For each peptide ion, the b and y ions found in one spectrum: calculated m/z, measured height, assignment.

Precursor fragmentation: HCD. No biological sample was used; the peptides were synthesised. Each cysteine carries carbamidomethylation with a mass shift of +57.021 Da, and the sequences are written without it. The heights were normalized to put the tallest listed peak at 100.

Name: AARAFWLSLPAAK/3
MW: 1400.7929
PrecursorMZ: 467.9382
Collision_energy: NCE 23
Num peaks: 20
193.624 3 y4++
218.150 2 y2+
250.166 1 y5++
293.682 3 y6++
299.183 1 b3+
350.224 8 y7++
352.187 23 b6++
370.220 1 b4+
386.240 47 y4+
408.729 15 b7++
452.245 5 b8++
499.324 12 y5+
517.288 14 b5+
586.356 100 y6+
630.367 3 y11++
699.440 21 y7+
703.367 54 b6+
816.452 9 b7+
903.484 6 b8+
1016.568 2 b9+

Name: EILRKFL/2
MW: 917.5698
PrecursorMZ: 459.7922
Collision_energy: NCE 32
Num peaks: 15
132.102 22 y1+
243.134 11 b2+
279.170 16 y2+
282.187 2 y4++
320.711 3 b5++
338.729 9 y5++
394.245 52 b6++
395.271 14 y6++
407.265 6 y3+
512.319 8 b4+
563.366 30 y4+
640.414 33 b5+
676.450 100 y5+
787.482 25 b6+
789.535 9 y6+

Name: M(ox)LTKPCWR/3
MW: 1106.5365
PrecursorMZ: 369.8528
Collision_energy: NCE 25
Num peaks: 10
175.119 4 y1+
261.127 2 b2+
309.644 20 y4++
361.198 9 y2+
373.692 16 y5++
424.216 31 y6++
480.758 14 y7++
521.229 8 y3+
618.282 100 y4+
746.377 5 y5+

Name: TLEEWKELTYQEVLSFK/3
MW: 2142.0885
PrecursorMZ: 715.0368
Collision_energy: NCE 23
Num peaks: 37
147.113 4 y1+
215.139 47 b2+
294.181 4 y2+
344.182 10 b3+
381.213 15 y3+
425.737 6 y7++
458.724 2 b7++
473.224 7 b4+
494.297 9 y4+
507.269 15 y8++
515.266 4 b8++
557.793 5 y9++
565.790 6 b9++
593.366 12 y5+
647.322 4 b10++
659.304 5 b5+
711.351 9 b11++
722.408 25 y6+
742.903 9 y12++
775.872 9 b12++
787.398 1 b6+
825.406 5 b13++
835.943 18 y13++
850.467 25 y7+
881.949 3 b14++
900.464 22 y14++
916.441 8 b7+
925.465 1 b15++
964.986 100 y15++
1013.530 14 y8+
1021.528 3 y16++
1029.525 8 b8+
1114.578 7 y9+
1130.573 8 b9+
1227.662 1 y10+
1293.636 3 b10+
1356.705 1 y11+

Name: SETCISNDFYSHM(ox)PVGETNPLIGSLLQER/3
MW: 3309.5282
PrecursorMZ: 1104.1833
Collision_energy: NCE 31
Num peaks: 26
175.119 11 y1+
217.082 28 b2+
304.162 6 y2+
318.130 14 b3+
432.220 7 y3+
478.160 11 b4+
545.304 11 y4+
563.335 11 y10++
591.244 6 b5+
658.388 6 y5+
678.276 1 b6+
745.420 12 y6+
802.442 100 y7+
907.346 3 b8+
915.526 47 y8+
1028.610 12 y9+
1036.422 1 b18++
1093.444 3 b19++
1125.663 72 y10+
1239.706 16 y11+
1340.753 11 y12+
1417.195 3 y25++
1441.569 1 b12+
1526.817 17 y14+
1588.604 3 b13+
1722.938 15 y16+

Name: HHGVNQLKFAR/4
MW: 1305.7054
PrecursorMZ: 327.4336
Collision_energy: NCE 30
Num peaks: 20
138.066 34 b2++
166.577 7 b3++
175.119 35 y1+
216.111 2 b4++
246.156 40 y2+
261.163 3 y4++
273.133 38 b5++
275.125 56 b2+
317.705 3 y5++
332.147 32 b3+
337.162 9 b6++
393.224 100 y3+
431.215 17 b4+
438.756 8 y7++
521.319 44 y4+
545.258 16 b5+
634.404 22 y5+
673.316 9 b6+
762.462 2 y6+
876.505 2 y7+

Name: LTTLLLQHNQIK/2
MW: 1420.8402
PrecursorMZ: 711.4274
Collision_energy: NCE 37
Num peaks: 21
147.113 38 y1+
215.139 95 b2+
260.197 24 y2+
316.187 55 b3+
388.255 14 y3+
429.271 36 b4+
440.754 10 y7++
497.296 12 y8++
502.298 76 y4+
542.355 12 b5+
553.838 10 y9++
639.357 100 y5+
654.885 5 y11++
767.416 43 y6+
880.500 86 y7+
920.556 5 b8+
993.584 57 y8+
1034.599 5 b9+
1106.668 17 y9+
1162.658 5 b10+
1207.716 17 y10+